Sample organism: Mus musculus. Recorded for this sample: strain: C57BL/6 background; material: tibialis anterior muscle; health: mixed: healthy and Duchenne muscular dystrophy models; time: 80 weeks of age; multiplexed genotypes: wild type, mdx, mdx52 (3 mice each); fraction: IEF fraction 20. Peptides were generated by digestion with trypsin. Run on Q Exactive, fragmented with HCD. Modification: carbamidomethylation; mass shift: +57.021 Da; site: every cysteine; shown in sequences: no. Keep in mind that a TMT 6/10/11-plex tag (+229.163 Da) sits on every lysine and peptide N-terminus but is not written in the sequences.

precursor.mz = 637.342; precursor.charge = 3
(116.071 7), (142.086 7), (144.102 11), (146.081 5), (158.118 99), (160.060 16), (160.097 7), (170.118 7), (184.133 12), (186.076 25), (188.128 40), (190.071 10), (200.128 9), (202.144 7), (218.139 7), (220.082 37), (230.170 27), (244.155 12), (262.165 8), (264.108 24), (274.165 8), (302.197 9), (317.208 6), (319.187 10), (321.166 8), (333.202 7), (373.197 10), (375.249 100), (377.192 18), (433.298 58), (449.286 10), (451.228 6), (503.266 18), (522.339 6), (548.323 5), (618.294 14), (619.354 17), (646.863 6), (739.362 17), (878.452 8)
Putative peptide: TGDDKGESNDGK [90%]
Mods: only the fixed ones; Chemical formula: C70[13C]12H135N18[15N]3O30; Theoretical neutral mass: 1908.9997 Da; Intensity explained: 20%; Backbone bonds with an ion: 4 of 11; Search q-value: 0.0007; Protein: Tyrosine-protein phosphatase non-receptor type 11 (Ptpn11, P35235); Protein positions: 153-164; Organism: Mus musculus; Neutral mass: 1909.004 Da
Peak annotations: y2 +GK = 433.298, y3 +D = 548.323, y8(2+) = 646.863, b3 +TGD = 503.266, b4 +D = 618.294, b10(2+) = 739.362, whole tag = 230.170